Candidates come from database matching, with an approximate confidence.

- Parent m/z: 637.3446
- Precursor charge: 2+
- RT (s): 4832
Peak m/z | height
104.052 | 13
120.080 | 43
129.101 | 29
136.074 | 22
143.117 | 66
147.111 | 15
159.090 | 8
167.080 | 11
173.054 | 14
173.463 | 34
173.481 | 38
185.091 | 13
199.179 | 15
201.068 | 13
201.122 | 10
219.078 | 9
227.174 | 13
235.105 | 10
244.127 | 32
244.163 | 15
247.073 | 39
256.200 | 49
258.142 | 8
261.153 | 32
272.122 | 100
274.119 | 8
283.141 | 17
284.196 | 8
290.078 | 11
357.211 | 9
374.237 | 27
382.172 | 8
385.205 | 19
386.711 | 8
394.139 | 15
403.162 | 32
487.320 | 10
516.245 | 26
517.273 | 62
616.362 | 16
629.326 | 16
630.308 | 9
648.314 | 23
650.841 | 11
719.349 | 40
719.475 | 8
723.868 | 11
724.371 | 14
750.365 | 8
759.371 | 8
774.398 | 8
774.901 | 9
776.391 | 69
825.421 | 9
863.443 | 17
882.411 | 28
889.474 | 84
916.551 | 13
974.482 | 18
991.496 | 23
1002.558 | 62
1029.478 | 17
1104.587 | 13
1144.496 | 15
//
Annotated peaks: y1-H2O (129.10) | y1 (147.11) | b2 (173.05) | a3 (244.13) | y2 (261.15) | b3 (272.12) | y3-NH3 (357.21) | y3 (374.24) | b4 (385.21) | internal LC[Carbamidomethyl]E (403.16) | y4 (487.32) | internal ILC[Carbamidomethyl]E (516.25) | y5 (616.36) | y6-NH3 (759.37) | y6 (776.39) | y7 (889.47) | y8 (1002.56)
Plausible peptides:
1) DGVILC[Carbamidomethyl]ELINK	high
Intensity explained: 40%
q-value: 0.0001
Observed mass: 1272.675 Da
Further peaks fit a co-eluting peptide: MDFYAMPSWK (2+, m/z 638.28): b2 (247.07) | b3 (394.14) | y4 (517.27) | y5 (648.31) | y6 (719.35) | y7 (882.41) | y8 (1029.48) | y9 (1144.50)

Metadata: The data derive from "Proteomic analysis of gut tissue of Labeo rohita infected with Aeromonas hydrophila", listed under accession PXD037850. This sample is of Labeo rohita origin. The digest was prepared with trypsin. Measured on Orbitrap Fusion (HCD).